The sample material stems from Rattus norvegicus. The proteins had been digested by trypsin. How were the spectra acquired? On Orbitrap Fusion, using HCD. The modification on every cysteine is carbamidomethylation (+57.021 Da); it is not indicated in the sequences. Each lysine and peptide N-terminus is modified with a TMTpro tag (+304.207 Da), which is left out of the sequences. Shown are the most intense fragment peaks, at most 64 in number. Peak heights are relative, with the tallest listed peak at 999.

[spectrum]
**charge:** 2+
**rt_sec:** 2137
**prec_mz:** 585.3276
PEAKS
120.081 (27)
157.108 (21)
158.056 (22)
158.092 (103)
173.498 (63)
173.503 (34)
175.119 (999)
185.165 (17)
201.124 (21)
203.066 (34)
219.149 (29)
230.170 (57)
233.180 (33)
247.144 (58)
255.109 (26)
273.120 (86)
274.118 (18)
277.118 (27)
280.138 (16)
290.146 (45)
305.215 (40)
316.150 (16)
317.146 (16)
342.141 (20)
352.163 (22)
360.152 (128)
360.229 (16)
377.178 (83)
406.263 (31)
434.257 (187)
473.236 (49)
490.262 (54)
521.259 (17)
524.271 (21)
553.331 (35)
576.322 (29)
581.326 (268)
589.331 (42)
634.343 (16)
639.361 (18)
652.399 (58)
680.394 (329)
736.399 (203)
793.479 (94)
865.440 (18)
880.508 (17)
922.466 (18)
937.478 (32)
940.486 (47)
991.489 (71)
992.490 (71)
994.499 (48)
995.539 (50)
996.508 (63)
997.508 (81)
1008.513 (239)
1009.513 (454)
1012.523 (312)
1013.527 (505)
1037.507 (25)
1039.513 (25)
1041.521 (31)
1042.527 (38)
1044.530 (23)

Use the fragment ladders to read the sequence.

The uncharged mass of the precursor at m/z 585.3276 (2+) is 1168.641 Da.

Reading from the C-terminal end, the y series starts at water plus a proton (19.018):
y1 175.119: +156.101 = R
y2 290.146: +115.027 = D
y3 377.178: +87.032 = S
y4 490.262: +113.084 = L/I
y5 589.331: +99.069 = V
y6 736.399: +147.068 = F
MH+ minus the last y ion: 433.25 = E with the terminal +304.21

b series read N-terminus first; origin at a proton (1.007):
b1 434.257: +433.250 = E with the terminal +304.21
b2 581.326: +147.069 = F
b3 680.394: +99.068 = V
b4 793.479: +113.085 = L/I
b5 880.508: +87.029 = S
b6 995.539: +115.031 = D
Subtract the last b ion from the whole peptide (MH+, less water): 156.10 = R

We match the spectrum to EFVISDR, calculated mass 1168.641 Da. Caveat: nothing in these steps tells L from I.

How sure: 0.99
Fragment matches: 120.081 F immonium; 157.108 y(1)-H2O; 158.092 y(1)-NH3; 175.119 y(1); 201.124 IS internal; 203.066 SD internal; 219.149 FV-CO internal; 247.144 FV internal; 273.120 y(2)-NH3; 290.146 y(2); 305.215 intact tag; 316.150 ISD internal; 360.152 y(3)-NH3; 360.229 FVI internal; 377.178 y(3); 406.263 a(1); 434.257 b(1); 473.236 y(4)-NH3; 490.262 y(4); 553.331 a(2); 576.322 precursor-H2O++; 581.326 b(2); 589.331 y(5); 652.399 a(3); 680.394 b(3); 736.399 y(6); 793.479 b(4); 880.508 b(5); 995.539 b(6)